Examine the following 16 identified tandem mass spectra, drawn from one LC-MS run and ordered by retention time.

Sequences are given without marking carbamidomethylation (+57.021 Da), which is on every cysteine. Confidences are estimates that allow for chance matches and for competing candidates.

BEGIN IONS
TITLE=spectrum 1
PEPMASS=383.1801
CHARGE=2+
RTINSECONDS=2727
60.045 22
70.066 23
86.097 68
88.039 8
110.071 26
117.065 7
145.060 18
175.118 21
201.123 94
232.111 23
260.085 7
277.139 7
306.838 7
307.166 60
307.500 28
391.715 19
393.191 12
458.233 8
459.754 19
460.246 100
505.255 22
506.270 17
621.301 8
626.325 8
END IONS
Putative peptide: SGDLSMR
Confidence: confident, 99%
Formula: C29H52N10O12S
Bond coverage: 4 of 6
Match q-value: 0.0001
Peak assignments: y1 175.118 | y3 393.191 | y4 506.270 | y5 621.301 | b2 145.060 | b3 260.085 | a1 60.045 | a2 117.065 | imm(L/I) 86.097 | imm(D) 88.039

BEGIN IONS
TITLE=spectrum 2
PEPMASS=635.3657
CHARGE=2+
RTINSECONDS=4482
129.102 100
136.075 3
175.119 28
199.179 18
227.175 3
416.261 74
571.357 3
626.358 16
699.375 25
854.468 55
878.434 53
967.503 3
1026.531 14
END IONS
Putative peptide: LLSTRPADAIGR
Confidence: fairly confident, 90%
Formula: C54H96N18O17
Bond coverage: 4 of 11
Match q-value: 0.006
Peak assignments: y1 175.119 | y4 416.261 | y7 699.375 | b2 227.175 | b5 571.357 | b8 854.468 | y10-17 1026.531 | a2 199.179 | precursor-18^2 626.358

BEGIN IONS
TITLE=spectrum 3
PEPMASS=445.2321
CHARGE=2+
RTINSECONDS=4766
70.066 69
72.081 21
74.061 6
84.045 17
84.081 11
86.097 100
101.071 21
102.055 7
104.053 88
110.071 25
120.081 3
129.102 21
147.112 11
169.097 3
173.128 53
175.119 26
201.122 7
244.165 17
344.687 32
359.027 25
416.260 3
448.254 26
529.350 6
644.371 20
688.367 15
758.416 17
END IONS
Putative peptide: MNDLQLR
Confidence: confident, 99%
Formula: C36H64N12O12S
Bond coverage: 5 of 6
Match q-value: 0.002
Peak assignments: y1 175.119 | y3 416.260 | y4 529.350 | y5 644.371 | y6 758.416 | imm(Q-17) 84.045 | imm(L/I) 86.097 | imm(Q) 101.071 | imm(M) 104.053

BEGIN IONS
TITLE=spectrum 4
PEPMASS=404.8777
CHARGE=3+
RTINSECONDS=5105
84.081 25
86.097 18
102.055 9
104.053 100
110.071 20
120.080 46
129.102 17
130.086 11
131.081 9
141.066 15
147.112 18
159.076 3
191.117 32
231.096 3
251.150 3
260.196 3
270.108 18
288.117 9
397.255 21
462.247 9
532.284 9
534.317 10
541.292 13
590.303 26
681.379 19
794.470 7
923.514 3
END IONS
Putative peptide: MGTEIFHHLK
Confidence: confident, 99%
Formula: C55H85N15O14S
Bond coverage: 8 of 9
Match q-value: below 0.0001
Peak assignments: y1 147.112 | y2 260.196 | y3 397.255 | y4 534.317 | y5 681.379 | y6 794.470 | y7 923.514 | y9^2 541.292 | y1-18 129.102 | y1-17 130.086 | y9-18^2 532.284 | int GT-28 131.081 | int GT-18 141.066 | int GT 159.076 | int TE 231.096 | int HL 251.150 | int GTE-18 270.108 | int GTE 288.117 | imm(K-17) 84.081 | imm(L/I) 86.097 | imm(E) 102.055 | imm(M) 104.053 | imm(H) 110.071 | imm(F) 120.080

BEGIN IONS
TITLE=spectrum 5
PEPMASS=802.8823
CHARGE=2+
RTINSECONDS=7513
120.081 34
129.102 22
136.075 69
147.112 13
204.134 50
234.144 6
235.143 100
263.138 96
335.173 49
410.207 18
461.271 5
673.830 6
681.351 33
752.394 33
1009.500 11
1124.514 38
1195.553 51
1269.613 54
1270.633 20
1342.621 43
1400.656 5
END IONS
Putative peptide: VYFADEQAGYNLSK
Confidence: confident, 99%
Formula: C73H105N17O24
Bond coverage: 9 of 13
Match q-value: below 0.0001
Peak assignments: y1 147.112 | y2 234.144 | y4 461.271 | y6 681.351 | y7 752.394 | y9 1009.500 | y10 1124.514 | y11 1195.553 | y12 1342.621 | b2 263.138 | b3 410.207 | y1-18 129.102 | a2 235.143 | imm(F) 120.081 | imm(Y) 136.075

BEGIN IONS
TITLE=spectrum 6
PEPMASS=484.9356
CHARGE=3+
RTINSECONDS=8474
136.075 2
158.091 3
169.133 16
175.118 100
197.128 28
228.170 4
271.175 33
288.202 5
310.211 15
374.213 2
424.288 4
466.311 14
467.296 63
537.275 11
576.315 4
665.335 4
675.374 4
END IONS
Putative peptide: HPLEVVLQYAQR
Confidence: confident, 99%
Formula: C66H105N19O18
Bond coverage: 6 of 11
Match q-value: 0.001
Peak assignments: y1 175.118 | y3 374.213 | y4 537.275 | y5 665.335 | b5 576.315 | b6 675.374 | y1-17 158.091 | imm(Y) 136.075

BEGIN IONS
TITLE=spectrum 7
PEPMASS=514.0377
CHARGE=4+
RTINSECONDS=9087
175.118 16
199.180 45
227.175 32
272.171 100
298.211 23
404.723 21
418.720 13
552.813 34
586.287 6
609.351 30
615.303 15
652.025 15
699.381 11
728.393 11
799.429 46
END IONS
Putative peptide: VSGRGELHLSVLIETMRR
Confidence: fairly confident, 90%
Formula: C87H153N29O26S
Bond coverage: 6 of 17
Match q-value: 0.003
Peak assignments: y1 175.118 | y9^2 552.813 | y10^2 609.351 | y17^3 652.025 | b6 586.287 | b7 699.381 | b8^2 418.720

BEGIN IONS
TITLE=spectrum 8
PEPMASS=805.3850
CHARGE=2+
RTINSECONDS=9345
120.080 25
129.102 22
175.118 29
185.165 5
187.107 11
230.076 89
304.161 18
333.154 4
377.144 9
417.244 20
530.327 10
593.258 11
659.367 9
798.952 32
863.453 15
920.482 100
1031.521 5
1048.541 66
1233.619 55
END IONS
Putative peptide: DNFGQQGGFEIIER
Confidence: confident, 99%
Formula: C70H104N20O24
Bond coverage: 10 of 13
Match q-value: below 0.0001
Peak assignments: y1 175.118 | y2 304.161 | y3 417.244 | y4 530.327 | y5 659.367 | y7 863.453 | y8 920.482 | y9 1048.541 | y11 1233.619 | b2 230.076 | b3 377.144 | y9-17 1031.521 | int FGQ 333.154 | imm(F) 120.080

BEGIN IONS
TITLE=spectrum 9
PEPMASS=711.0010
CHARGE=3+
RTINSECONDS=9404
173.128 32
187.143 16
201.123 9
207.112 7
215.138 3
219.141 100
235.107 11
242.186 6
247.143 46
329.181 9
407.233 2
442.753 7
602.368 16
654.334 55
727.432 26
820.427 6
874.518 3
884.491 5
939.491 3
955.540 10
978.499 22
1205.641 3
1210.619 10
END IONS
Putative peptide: FVIKNPNAATTCGCGSSFSI
Confidence: fairly confident, 90%
Formula: C91H143N25O30S2
Bond coverage: 5 of 19
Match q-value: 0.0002
Peak assignments: b2 247.143 | b5 602.368 | b7^2 407.233 | b8 884.491 | b8^2 442.753 | b9 955.540 | y2-18 201.123

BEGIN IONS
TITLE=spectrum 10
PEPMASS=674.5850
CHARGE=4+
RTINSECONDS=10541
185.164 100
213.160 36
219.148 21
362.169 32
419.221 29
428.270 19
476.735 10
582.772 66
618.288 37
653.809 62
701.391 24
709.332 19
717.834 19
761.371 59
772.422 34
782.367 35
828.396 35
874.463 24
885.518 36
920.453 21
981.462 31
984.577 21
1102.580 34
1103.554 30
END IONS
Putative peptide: VIFMDKGEIVEQAAPDDFFDRPR
Confidence: confident, 99%
Formula: C121H183N31O37S
Bond coverage: 11 of 22
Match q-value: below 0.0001
Peak assignments: y3 428.270 | y6^2 419.221 | y7^2 476.735 | y9^2 582.772 | y10^2 618.288 | y11^2 653.809 | y12^2 717.834 | y13^2 782.367 | y17^2 981.462 | y21^3 828.396 | b2 213.160 | b8 920.453 | y12-17^2 709.332 | a2 185.164

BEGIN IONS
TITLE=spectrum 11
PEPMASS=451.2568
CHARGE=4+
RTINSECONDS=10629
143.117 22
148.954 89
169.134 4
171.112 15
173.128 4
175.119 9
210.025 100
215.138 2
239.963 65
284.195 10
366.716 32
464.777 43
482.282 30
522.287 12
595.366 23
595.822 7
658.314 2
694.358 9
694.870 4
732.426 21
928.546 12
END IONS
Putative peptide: IGILGGTFDPVHIGHLR
Confidence: confident, 99%
Formula: C83H132N24O21
Bond coverage: 9 of 16
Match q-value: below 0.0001
Peak assignments: y1 175.119 | y4 482.282 | y5 595.366 | y6 732.426 | y6^2 366.716 | y8 928.546 | y8^2 464.777 | y9^2 522.287 | y10^2 595.822 | b2 171.112 | b3 284.195 | y13-18^2 694.358 | a2 143.117

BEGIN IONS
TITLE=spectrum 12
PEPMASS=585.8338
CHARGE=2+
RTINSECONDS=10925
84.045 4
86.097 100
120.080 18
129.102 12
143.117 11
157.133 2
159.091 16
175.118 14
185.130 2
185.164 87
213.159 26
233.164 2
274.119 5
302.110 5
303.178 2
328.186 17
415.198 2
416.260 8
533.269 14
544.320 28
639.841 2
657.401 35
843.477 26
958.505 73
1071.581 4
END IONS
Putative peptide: VLDWLQLQR
Confidence: confident, 99%
Formula: C54H87N15O14
Bond coverage: 8 of 8
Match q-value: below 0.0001
Peak assignments: y1 175.118 | y2 303.178 | y3 416.260 | y4 544.320 | y5 657.401 | y6 843.477 | y7 958.505 | y8 1071.581 | b2 213.159 | b3 328.186 | a2 185.164 | int DW-28 274.119 | int DW 302.110 | int LDW 415.198 | imm(Q-17) 84.045 | imm(L/I) 86.097 | imm(W) 159.091

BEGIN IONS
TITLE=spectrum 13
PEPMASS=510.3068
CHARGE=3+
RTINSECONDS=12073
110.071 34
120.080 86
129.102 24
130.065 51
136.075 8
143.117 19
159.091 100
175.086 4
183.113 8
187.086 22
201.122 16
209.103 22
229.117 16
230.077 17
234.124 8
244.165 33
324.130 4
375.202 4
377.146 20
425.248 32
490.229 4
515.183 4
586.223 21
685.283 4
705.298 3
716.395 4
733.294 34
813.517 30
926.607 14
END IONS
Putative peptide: IDNFLITALKGVPK
Confidence: fairly confident, 90%
Formula: C72H121N17O19
Bond coverage: 5 of 13
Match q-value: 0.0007
Peak assignments: y2 244.165 | y8 813.517 | y9 926.607 | b2 229.117 | b4 490.229 | b6 716.395 | y1-18 129.102 | a2 201.122 | int NFL 375.202 | int DNF 377.146 | imm(F) 120.080

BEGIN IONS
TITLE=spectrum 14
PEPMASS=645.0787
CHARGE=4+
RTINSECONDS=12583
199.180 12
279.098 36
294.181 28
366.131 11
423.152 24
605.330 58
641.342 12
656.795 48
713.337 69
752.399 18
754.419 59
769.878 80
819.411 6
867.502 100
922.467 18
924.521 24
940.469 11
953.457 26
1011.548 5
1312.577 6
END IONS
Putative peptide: KFDTLFSTVLINNMGKESEEFK
Confidence: fairly confident, 90%
Formula: C116H181N27O37S
Bond coverage: 8 of 21
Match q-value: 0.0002
Peak assignments: y2 294.181 | y8 953.457 | y11 1312.577 | y11^2 656.795 | y12^2 713.337 | y13^2 769.878 | y14^2 819.411 | b5 605.330 | b6 752.399 | b8 940.469 | b8-18 922.467

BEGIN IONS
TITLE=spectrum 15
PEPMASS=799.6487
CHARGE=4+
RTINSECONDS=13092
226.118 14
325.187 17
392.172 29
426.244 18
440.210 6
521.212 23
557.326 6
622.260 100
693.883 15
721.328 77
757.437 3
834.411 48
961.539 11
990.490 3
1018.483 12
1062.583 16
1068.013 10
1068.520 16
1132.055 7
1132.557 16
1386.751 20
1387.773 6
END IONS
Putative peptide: AGVPVQDIEMWQFHPTGIAGAGVLVTEGCR
Confidence: fairly confident, 90%
Formula: C141H219N39O42S2
Bond coverage: 8 of 29
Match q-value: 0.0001
Peak assignments: y3 392.172 | y4 521.212 | y5 622.260 | y6 721.328 | y7 834.411 | b4 325.187 | b20^2 1068.013 | b22^2 1132.055 | int PVQD 440.210 | b20^2 isotope 1068.520 | b22^2 isotope 1132.557
Looks chimeric with: TLSATGAVQALPQVTGFSLPEIAK (3+, m/z 800.44): y5 557.326 | y9 961.539 | y10 1062.583 | y13 1386.751

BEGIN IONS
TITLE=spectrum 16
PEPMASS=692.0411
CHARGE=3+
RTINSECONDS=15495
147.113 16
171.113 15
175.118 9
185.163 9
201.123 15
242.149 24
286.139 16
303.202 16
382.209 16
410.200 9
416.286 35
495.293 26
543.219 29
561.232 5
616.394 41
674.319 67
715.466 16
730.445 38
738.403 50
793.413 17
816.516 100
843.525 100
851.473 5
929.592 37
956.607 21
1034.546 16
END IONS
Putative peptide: CAESLIIGDGEITVTVLGVK
Confidence: fairly confident, 90%
Formula: C90H156N22O31S
Bond coverage: 8 of 19
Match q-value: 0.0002
Peak assignments: y1 147.113 | y3 303.202 | y4 416.286 | y7 715.466 | y8 816.516 | y9 929.592 | b5 561.232 | b6 674.319 | b5-18 543.219 | int IG 171.113 | int SL 201.123 | int IGD 286.139

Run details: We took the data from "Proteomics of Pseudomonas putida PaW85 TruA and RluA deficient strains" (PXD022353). organism=Pseudomonas putida KT2440. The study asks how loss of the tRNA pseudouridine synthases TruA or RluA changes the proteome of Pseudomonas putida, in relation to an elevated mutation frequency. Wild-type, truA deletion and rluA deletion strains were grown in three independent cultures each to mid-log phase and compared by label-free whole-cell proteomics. Cells grown in M9 glucose + casamino acids to mid-log (OD580 ~1.0); whole-cell proteome trypsin digested; label-free LC-MS/MS on Agilent 1200 nanoLC with LTQ Orbitrap XL; MaxQuant/Perseus quantification. Cleaved with trypsin. The data come from LTQ Orbitrap XL.